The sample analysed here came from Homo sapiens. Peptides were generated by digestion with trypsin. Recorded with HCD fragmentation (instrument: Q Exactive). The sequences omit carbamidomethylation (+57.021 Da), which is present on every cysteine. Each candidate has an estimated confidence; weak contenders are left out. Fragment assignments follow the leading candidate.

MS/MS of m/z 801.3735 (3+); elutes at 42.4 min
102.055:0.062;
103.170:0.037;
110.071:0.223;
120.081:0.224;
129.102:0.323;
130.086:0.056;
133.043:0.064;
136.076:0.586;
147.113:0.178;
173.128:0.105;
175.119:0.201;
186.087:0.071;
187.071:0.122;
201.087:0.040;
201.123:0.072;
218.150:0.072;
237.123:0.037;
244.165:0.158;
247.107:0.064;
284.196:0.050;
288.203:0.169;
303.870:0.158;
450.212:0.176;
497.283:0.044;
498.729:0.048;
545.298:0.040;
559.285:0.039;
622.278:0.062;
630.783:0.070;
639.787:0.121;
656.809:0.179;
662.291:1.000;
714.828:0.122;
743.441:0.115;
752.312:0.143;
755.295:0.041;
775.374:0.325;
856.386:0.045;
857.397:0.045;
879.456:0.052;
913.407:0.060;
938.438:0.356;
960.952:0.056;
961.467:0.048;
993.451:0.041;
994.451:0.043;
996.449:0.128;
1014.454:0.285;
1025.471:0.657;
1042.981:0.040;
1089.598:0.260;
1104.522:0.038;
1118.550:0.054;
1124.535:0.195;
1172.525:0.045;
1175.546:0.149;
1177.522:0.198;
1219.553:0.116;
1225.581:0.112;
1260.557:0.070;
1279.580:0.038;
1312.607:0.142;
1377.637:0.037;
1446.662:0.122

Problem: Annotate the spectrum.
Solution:
y1 +R: 175.119
y4 +MSG: 450.212
y6 +PD: 662.291
y7 +L: 775.374
y8 +Y: 938.438
y9 +S: 1025.471
y10 +V: 1124.535
y11 +T: 1225.581
b2 +AN: 186.087
b8: 856.386
b9 +G: 913.407
b10 +T: 1014.454
b11 +Y: 1177.522
b12++ +T: 639.787
b13 +V: 1377.637
b10-H2O: 996.449
b10-H2O++: 498.729
b12-H2O: 1260.557
b12-H2O++: 630.783
b14-H2O: 1446.662
internal-TV-CO: 173.128
internal-TV: 201.123
Y immonium: 136.076
b8 isotope: 857.397

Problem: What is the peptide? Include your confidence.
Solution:
* ANIRDNGDGTYTVSYLPDMSGR, probability 99%

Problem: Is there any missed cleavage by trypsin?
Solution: 1, namely after R4.